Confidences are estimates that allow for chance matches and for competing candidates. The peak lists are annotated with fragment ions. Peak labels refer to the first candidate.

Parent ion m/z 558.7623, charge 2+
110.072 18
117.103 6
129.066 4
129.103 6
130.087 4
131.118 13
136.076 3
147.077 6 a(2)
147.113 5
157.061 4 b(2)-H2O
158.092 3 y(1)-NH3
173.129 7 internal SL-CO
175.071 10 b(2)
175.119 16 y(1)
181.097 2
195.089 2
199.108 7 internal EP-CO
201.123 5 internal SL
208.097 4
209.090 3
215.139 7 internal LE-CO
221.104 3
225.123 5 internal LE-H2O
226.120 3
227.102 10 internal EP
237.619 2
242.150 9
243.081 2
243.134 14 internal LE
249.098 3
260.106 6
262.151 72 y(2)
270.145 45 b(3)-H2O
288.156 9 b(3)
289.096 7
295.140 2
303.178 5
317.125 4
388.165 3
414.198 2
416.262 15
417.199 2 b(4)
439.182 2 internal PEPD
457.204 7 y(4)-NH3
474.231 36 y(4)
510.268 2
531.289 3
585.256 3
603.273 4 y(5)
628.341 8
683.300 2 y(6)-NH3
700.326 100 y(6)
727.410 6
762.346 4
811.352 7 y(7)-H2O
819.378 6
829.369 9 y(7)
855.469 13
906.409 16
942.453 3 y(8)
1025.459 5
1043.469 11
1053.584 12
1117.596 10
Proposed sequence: SSLEPEPDSR
Certainty: near certain, 99%
PTMs: none
Molecular formula: C45H73N13O20
Theoretical neutral mass: 1115.5095 Da
Error: +0.5 ppm
Intensity explained: 63%
Cleavages seen: 7 of 9
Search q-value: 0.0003
Observed mass: 1115.510 Da
Stretches of unproven order: P7-D8

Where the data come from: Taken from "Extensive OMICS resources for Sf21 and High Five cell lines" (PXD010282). The study covers Spodoptera frugiperda and Trichoplusia ni. Proteolysis was carried out with trypsin. Where isotope peaks gave a fragment's charge, it was converted to its singly charged m/z.